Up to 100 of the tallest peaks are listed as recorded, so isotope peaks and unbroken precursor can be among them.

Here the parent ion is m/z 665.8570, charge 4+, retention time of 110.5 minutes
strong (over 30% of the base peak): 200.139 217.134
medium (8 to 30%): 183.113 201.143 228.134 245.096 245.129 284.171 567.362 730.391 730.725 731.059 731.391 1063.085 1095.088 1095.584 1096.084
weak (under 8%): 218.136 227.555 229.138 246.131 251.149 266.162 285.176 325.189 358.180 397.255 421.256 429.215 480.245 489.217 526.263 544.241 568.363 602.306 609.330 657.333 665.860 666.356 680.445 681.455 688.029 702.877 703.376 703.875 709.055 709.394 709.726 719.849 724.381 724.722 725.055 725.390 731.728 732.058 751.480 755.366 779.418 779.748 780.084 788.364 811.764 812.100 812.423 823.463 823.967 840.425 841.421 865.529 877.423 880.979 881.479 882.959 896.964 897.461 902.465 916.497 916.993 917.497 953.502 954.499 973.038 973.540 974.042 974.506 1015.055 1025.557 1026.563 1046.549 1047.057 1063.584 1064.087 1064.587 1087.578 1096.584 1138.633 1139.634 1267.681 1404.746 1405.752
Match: NLPFPM(+15.99)LADIKHELC(+57.02)NALGILHK
Probability: 0.50
Lower-ranked matches: NLPFPM(+15.99)LADLKHELC(+57.02)NALGILHK 0.50
These differ only by I and L, which have the same mass.
Observed mass: 2659.399 Da
Fragment annotation under the best match: a2 (200.139), a2 M+1 (201.143), int(PF-CO) (217.134), int(PF-CO) M+1 (218.136), b2 (228.134), b2 M+1 (229.138), int(PM(+15.99)) (245.096), int(PF) (245.129), int(PF) M+1 (246.131), int(LH) (251.149), y2-H2O (266.162), y2 (284.171), y2 M+1 (285.176), b3 (325.189), int(PM(+15.99)L) (358.180), y3 (397.255), int(GILH) (421.256), int(PM(+15.99)LA) (429.215), int(PFPM(+15.99)) (489.217), int(PM(+15.99)LAD) (544.241), y5 (567.362), y5 M+1 (568.363), parent(4+) (665.860), y6 (680.445), y6 M+1 (681.455), y12(2+) (702.877), y12(2+) M+1 (703.376), y12(2+) M+2 (703.875), y19(3+) (730.391), y19(3+) M+1 (730.725), y19(3+) M+2 (731.059), y19(3+) M+3 (731.391), y7 (751.480), y20(3+) (779.418), y20(3+) M+1 (779.748), y20(3+) M+2 (780.084), y21(3+) (811.764), y21(3+) M+1 (812.100), y14(2+) (823.463), y14(2+) M+1 (823.967), y8 (865.529), y15(2+) (880.979), y15(2+) M+1 (881.479), y16(2+) (916.497), y16(2+) M+1 (916.993), y16(2+) M+2 (917.497), y17(2+) (973.038), y17(2+) M+1 (973.540), y17(2+) M+2 (974.042), y9 (1025.557), y9 M+1 (1026.563), y18(2+) (1046.549), y18(2+) M+1 (1047.057), y19-CH4SO(2+) (1063.085), y19-CH4SO(2+) M+1 (1063.584), y19-CH4SO(2+) M+2 (1064.087), y19-CH4SO(2+) M+3 (1064.587), y19(2+) (1095.088), y19(2+) M+1 (1095.584), y19(2+) M+2 (1096.084), y19(2+) M+3 (1096.584), y10 (1138.633), y10 M+1 (1139.634), y11 (1267.681), y12 (1404.746), y12 M+1 (1405.752)

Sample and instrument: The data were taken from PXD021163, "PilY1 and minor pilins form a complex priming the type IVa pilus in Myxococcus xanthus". Sample origin: Myxococcus xanthus DK 1622. Recorded for this sample: strain: DK1622 derivative. The proteins underwent trypsin digestion. Instrument for these spectra: Q Exactive.